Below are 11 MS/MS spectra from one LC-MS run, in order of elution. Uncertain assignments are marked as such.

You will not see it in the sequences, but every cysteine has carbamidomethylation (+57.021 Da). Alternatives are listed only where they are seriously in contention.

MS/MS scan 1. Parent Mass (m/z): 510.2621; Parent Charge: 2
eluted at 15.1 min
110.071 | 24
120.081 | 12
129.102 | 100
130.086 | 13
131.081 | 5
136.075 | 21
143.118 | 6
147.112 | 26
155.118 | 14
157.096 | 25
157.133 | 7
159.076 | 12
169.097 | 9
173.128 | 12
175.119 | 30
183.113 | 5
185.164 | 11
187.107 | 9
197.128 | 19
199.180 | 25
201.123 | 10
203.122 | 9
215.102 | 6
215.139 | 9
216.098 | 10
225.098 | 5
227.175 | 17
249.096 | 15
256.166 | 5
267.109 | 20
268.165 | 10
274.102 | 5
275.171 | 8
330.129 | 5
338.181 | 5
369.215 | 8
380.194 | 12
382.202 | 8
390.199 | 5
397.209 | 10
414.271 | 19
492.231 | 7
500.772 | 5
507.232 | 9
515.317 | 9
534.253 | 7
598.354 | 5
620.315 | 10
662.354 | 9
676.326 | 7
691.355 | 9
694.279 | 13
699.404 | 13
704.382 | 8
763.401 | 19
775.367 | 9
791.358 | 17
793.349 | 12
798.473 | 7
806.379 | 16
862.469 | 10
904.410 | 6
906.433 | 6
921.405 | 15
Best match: ILVCGSN(+0.98)GKA [0.90]
Modifications: deamidation on N7 | Molecular formula: C42H74N12O15S | Precursor error: -2.0 ppm | Precursor neutral mass: 1018.510 Da
Labelled peaks: 199.180 (a2) | 227.175 (b2) | 694.279 (y7) | 793.349 (y8) | 201.123 (y2-NH3) | 275.171 (y3) | 534.253 (y6) | 906.433 (y9) | 390.199 (y4)

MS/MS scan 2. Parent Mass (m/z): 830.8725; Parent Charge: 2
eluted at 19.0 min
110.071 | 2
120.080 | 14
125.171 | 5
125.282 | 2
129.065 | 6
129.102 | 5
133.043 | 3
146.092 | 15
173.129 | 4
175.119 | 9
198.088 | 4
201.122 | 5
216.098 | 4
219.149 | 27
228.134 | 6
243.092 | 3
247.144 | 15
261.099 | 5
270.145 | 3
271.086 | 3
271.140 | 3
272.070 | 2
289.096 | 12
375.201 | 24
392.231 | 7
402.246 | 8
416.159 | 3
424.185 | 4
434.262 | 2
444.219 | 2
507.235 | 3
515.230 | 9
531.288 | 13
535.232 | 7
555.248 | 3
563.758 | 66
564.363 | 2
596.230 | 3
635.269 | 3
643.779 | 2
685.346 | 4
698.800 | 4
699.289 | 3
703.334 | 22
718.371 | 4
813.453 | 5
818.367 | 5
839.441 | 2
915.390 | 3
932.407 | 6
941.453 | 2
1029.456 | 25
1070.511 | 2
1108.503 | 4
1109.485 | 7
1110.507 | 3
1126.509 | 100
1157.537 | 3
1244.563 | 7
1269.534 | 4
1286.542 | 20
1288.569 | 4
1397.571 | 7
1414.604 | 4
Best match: FVQCPPNDGDEGAVR [0.99]
Modifications: only the fixed ones | Molecular formula: C69H105N21O25S | Precursor error: -0.4 ppm | Precursor neutral mass: 1659.730 Da
Labelled peaks: 1126.509 (y11) | 563.758 (y11 2+) | 219.149 (a2) | 1029.456 (y10) | 375.201 (b3) | 703.334 (y7) | 1286.542 (y12) | 247.144 (b2) | 120.080 (Imm-F) | 531.288 (y5) | 289.096 (internal-QC) | 175.119 (y1) | 515.230 (y10 2+) | 402.246 (y4) | 535.232 (b4) | 1109.485 (y11-NH3) | 1397.571 (y13-NH3) | 228.134 (internal-VQ) | 932.407 (y9) | 129.065 (internal-GA) | 261.099 (internal-QC-CO) | 818.367 (y8) | 1108.503 (y11-H2O) | 1414.604 (y13) | 424.185 (internal-PPND) | 698.800 (y13-H2O 2+) | 133.043 (Imm-C(cam)) | 596.230 (internal-PPNDGD) | 507.235 (a4) | 699.289 (y13-NH3 2+) | 555.248 (y11-NH3 2+) | 643.779 (y12 2+)

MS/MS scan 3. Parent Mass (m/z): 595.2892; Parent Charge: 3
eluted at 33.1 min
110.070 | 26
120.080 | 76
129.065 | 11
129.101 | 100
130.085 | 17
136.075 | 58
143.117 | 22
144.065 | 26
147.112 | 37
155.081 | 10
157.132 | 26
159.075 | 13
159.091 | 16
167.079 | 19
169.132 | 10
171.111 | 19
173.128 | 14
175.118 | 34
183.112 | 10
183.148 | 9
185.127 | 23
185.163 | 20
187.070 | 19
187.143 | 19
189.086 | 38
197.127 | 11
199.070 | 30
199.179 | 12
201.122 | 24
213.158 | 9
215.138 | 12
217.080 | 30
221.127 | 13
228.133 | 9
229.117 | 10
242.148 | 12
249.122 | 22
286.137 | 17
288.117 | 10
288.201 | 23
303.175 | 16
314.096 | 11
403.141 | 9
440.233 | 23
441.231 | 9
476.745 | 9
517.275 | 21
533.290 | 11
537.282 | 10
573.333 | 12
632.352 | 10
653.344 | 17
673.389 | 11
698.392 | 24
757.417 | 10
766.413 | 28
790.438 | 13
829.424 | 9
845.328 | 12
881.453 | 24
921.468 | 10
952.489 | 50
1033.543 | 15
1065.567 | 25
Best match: DTDTGEVIADLNVHGAR picked at isotope +1 [0.99]
Modifications: none | Molecular formula: C73H119N23O29 | Precursor neutral mass: 1782.846 Da (M+1 peak)
Labelled peaks: 952.489 (y9) | 189.086 (a2) | 175.118 (y1) | 217.080 (b2) | 199.070 (b2-H2O) | 110.070 (Imm-H) | 1065.567 (y10) | 881.453 (y8) | 440.233 (y4) | 286.137 (internal-GEV) | 653.344 (y6) | 303.175 (y3) | 533.290 (y10 2+) | 314.096 (b3-H2O) | 288.117 (internal-TGE) | 403.141 (internal-DTGE) | 476.745 (y9 2+) | 441.231 (y8 2+)

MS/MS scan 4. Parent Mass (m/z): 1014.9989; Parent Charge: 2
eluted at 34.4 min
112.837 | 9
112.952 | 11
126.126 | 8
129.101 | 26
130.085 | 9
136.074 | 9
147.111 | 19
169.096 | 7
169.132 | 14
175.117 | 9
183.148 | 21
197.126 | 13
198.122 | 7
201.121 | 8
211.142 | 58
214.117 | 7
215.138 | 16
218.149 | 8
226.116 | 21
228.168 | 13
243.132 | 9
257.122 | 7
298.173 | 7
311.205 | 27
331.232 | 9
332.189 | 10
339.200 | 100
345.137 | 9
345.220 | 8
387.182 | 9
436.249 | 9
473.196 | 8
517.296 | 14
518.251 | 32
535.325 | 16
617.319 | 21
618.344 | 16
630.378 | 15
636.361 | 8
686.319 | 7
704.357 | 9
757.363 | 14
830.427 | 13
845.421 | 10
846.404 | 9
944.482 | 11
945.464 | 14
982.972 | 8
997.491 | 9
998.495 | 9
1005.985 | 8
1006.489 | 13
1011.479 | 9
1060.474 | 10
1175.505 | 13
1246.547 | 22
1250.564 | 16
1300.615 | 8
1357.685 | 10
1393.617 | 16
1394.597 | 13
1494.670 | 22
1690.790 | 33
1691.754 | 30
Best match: not identified
Precursor neutral mass: 2027.983 Da

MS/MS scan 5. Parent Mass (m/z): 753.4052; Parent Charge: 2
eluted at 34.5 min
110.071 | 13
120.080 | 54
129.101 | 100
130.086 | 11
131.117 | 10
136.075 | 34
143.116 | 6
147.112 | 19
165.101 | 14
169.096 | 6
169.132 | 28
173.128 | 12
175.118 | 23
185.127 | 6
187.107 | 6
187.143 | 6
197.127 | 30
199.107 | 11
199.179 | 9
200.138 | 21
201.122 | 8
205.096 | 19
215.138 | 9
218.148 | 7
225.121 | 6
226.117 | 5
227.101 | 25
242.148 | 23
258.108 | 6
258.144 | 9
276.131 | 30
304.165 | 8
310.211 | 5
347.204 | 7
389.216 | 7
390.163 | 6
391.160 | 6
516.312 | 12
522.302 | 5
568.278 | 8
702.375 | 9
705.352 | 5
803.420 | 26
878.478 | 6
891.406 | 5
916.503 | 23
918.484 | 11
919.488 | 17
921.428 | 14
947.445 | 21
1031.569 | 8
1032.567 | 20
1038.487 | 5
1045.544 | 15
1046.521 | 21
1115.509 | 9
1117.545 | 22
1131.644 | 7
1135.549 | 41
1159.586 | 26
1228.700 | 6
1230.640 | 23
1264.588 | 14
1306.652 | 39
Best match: unknown
Precursor neutral mass: 1504.796 Da

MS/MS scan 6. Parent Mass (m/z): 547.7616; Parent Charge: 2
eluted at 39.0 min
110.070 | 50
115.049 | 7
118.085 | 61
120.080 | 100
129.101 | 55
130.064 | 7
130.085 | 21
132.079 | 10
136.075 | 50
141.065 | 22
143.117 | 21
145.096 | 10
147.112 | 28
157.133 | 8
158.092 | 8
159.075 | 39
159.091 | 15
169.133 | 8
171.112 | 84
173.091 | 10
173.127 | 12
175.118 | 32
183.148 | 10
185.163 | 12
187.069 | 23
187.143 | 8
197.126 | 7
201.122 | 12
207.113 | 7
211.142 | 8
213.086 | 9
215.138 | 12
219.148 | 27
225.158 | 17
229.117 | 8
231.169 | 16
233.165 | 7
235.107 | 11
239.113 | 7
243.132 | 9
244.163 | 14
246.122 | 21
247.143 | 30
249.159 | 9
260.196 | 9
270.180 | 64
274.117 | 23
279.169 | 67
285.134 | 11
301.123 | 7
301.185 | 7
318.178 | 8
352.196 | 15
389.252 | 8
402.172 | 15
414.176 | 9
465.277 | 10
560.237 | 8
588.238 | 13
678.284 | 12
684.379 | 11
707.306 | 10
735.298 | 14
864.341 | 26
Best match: GETYHFELV [0.65] / another sequence or form [0.35]
Precursor neutral mass: 1093.509 Da
Labelled peaks: 120.080 (Imm-F) | 118.085 (y1) | 110.070 (Imm-H) | 136.075 (Imm-Y) | 159.075 (a2) | 864.341 (b7) | 187.069 (b2) | 231.169 (y2) | 402.172 (internal-TYH) | 735.298 (b6) | 588.238 (b5) | 707.306 (a6) | 414.176 (internal-HFE) | 560.237 (a5)

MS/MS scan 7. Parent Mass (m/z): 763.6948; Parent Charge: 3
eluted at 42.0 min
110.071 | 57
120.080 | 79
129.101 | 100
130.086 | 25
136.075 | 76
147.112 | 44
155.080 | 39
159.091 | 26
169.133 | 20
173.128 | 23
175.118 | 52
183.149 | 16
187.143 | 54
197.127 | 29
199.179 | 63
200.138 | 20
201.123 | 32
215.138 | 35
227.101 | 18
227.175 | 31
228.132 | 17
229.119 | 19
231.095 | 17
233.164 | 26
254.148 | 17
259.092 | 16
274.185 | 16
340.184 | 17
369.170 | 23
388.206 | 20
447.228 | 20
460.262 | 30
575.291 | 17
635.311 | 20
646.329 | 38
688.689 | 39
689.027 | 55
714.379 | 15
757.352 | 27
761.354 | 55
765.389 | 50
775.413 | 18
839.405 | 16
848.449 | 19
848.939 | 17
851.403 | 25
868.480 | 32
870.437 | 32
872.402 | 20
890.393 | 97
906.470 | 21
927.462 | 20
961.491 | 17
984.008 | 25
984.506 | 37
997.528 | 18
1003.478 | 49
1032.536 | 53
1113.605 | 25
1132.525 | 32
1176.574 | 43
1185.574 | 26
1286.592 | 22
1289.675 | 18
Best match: CEKPELLGTEEVE(+14.02)DADWVR [0.20] / CEKPELLGTEE(+14.02)VEDADWVR [0.05] / another sequence or form [0.75]
The fragments leave the site open.
Precursor neutral mass: 2288.063 Da
Labelled peaks, assuming the first: 761.354 (y6) | 175.118 (y1) | 1003.478 (y8) | 646.329 (y5) | 1132.525 (y9) | 870.437 (b7) | 460.262 (y3) | 757.352 (b6) | 159.091 (Imm-W) | 1286.592 (b11) | 927.462 (b8) | 575.291 (y4) | 274.185 (y2)

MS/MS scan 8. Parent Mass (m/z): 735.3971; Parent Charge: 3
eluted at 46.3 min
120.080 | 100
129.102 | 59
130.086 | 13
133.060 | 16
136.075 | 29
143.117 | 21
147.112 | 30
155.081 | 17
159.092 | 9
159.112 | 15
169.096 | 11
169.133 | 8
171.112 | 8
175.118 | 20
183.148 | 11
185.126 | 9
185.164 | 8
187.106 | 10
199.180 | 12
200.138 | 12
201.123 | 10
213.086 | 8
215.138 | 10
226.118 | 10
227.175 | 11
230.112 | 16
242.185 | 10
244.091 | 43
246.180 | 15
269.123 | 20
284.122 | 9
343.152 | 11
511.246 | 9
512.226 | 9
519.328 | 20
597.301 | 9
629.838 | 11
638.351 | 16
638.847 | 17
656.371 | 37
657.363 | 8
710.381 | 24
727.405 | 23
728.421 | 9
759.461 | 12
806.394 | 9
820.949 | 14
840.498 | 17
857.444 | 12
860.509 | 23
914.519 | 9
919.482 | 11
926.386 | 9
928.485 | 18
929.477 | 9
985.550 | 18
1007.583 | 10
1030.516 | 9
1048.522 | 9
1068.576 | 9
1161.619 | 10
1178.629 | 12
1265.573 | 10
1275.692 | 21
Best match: AKNPDAIFAPGNFTESALLVK picked at isotope +1 [0.99]
Modifications: none | Molecular formula: C101H159N25O30 | Precursor neutral mass: 2203.169 Da (M+1 peak)
Labelled peaks: 120.080 (Imm-F) | 129.102 (y1-H2O) | 147.112 (y1) | 710.381 (b7) | 860.509 (y8) | 1275.692 (y12) | 269.123 (internal-PGN) | 928.485 (b9) | 638.847 (y12 2+ M+1) | 638.351 (y12 2+) | 246.180 (y2) | 130.086 (y1-NH3) | 200.138 (b2) | 1178.629 (y11) | 759.461 (y7) | 857.444 (b8) | 629.838 (y12-NH3 2+) | 1007.583 (y9) | 226.118 (internal-APG) | 1161.619 (y11-NH3) | 284.122 (internal-PDA) | 597.301 (b6)

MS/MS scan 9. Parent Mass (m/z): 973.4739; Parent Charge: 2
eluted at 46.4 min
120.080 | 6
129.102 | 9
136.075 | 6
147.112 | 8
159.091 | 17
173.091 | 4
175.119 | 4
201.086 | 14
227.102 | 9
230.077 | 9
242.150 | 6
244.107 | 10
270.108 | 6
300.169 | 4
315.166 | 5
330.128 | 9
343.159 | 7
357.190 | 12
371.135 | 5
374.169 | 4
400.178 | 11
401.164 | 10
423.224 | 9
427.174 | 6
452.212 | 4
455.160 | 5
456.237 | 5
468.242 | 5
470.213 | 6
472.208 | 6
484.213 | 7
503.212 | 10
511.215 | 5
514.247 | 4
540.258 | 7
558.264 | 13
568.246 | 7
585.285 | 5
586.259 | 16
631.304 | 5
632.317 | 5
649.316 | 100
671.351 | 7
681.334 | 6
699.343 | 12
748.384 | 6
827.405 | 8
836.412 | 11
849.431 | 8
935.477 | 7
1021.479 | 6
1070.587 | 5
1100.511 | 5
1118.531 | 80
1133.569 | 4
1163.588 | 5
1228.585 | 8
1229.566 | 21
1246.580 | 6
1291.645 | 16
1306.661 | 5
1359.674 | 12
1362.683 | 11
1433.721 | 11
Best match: GGDLGWLQPGDTVPEFEK picked at isotope +1 [0.99]
Modifications: none | Molecular formula: C88H129N21O29 | Precursor neutral mass: 1944.933 Da (M+1 peak)
Labelled peaks: 649.316 (y5) | 1118.531 (y10) | 1229.566 (y11-NH3) | 159.091 (Imm-W) | 586.259 (b6) | 558.264 (a6) | 699.343 (b7) | 357.190 (internal-LGW) | 1359.674 (y12) | 400.178 (b5) | 503.212 (internal-PEFE) | 244.107 (internal-GW) | 230.077 (b3) | 423.224 (y3) | 129.102 (y1-H2O) | 227.102 (internal-PE) | 147.112 (y1) | 849.431 (y7) | 827.405 (b8) | 1228.585 (y11-H2O) | 343.159 (b4) | 671.351 (a7) | 568.246 (b6-H2O) | 120.080 (Imm-F) | 270.108 (internal-PGD) | 681.334 (b7-H2O) | 242.150 (internal-LQ) | 1246.580 (y11) | 748.384 (y6) | 1021.479 (y9) | 631.304 (y5-H2O) | 315.166 (a4) | 1100.511 (y10-H2O) | 300.169 (internal-WL) | 374.169 (internal-PEF)

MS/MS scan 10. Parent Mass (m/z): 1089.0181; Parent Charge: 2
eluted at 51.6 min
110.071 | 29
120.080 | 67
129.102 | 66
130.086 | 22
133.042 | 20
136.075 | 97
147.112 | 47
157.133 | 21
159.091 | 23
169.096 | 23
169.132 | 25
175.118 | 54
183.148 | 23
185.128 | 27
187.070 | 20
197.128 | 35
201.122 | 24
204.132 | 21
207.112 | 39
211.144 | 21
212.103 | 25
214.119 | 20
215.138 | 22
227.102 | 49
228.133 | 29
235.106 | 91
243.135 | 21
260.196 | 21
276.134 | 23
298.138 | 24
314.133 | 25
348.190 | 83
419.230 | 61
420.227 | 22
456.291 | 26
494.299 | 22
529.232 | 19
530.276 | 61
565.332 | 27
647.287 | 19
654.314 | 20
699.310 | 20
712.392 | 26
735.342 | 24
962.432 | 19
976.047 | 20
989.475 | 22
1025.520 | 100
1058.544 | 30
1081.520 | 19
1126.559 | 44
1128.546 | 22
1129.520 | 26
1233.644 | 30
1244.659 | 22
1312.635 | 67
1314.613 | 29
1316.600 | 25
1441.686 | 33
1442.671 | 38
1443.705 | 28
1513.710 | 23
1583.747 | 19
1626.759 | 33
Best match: SFIAMNAEGETPESFASFIK picked at isotope +1 [0.99]
Modifications: none | Molecular formula: C98H146N22O32S | Precursor neutral mass: 2176.022 Da (M+1 peak)
Labelled peaks: 1025.520 (y9) | 235.106 (b2) | 348.190 (b3) | 120.080 (Imm-F) | 1312.635 (y12) | 129.102 (y1-H2O) | 419.230 (b4) | 147.112 (y1) | 1126.559 (y10) | 207.112 (a2) | 1441.686 (y13) | 1626.759 (y15) | 565.332 (y5) | 712.392 (y6) | 314.133 (internal-PES) | 735.342 (b7) | 130.086 (y1-NH3) | 494.299 (y4) | 260.196 (y2) | 647.287 (b6-NH3)

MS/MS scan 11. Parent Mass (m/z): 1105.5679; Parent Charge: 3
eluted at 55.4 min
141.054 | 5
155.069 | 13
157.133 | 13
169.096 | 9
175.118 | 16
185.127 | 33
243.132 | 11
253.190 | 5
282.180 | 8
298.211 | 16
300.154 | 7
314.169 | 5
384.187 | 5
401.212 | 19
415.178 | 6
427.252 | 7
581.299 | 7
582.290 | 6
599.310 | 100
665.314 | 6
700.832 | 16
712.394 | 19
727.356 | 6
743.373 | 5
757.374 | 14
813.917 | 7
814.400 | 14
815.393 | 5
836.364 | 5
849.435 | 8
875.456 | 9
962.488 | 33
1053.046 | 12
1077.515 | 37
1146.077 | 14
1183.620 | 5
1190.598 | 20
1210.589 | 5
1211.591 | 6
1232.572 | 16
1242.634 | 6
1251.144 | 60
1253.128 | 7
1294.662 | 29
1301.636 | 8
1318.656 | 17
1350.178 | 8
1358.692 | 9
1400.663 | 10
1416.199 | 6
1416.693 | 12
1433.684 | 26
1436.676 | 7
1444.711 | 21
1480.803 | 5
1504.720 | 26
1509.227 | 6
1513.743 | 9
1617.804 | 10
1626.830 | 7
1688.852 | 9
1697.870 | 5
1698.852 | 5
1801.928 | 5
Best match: unidentified
Precursor neutral mass: 3313.682 Da

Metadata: The protein sample was treated with trypsin for digestion. Spectra were acquired by HCD fragmentation; the instrument was Orbitrap Exploris 480.